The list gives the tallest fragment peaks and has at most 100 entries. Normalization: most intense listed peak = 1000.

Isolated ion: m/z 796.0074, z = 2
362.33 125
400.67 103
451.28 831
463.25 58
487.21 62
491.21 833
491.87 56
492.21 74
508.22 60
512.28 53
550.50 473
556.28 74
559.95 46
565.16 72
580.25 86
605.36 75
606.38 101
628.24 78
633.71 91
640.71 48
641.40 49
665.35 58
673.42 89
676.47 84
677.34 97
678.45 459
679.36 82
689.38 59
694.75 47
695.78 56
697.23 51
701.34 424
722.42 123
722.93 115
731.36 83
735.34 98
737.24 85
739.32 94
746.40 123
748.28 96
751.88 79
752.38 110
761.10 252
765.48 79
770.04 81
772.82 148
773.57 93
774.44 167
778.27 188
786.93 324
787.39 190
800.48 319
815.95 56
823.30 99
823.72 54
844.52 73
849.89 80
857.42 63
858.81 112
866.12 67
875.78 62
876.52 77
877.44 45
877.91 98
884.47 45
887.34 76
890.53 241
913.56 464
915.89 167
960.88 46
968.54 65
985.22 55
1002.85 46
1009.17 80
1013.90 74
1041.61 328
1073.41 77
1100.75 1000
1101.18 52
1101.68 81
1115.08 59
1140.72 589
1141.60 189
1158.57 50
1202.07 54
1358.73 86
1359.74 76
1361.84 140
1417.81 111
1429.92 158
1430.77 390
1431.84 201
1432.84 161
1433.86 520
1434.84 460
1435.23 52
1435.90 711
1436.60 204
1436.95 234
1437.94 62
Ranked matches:
- (+304.21)-GEPLVLQVK(+304.21) 99%
Formula: C61[13C]14H129N13[15N]4O19 | Explained intensity: 42% | Bond coverage: 7 of 8 | Protein match: DUF2252 domain-containing protein (KY5_4104, A0A291QBX7) | Location: 338-346
Peak labels: 1100.75 is y7 | 491.21 is b2 | 451.28 is y1 | 1140.72 is b8 | 550.50 is y2 | 913.56 is b6 | 678.45 is y3 | 701.34 is b4 | 1041.61 is b7 | 786.93 is parent-H2O 2+ | 800.48 is b5 | 890.53 is y5 | 1141.60 is b8 iso1 | 362.33 is b1 | 673.42 is a4 | 679.36 is y3 iso1 | 463.25 is a2

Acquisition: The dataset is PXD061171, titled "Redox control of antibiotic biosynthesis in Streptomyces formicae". Derived from Streptomyces formicae. Experimental condition: material: whole-cell biomass; medium: SFM agar; time: 5 days growth. Protease for the digest: trypsin. Setup: Orbitrap Eclipse, CID. Fragment masses are of low resolution, good to about 0.5 m/z.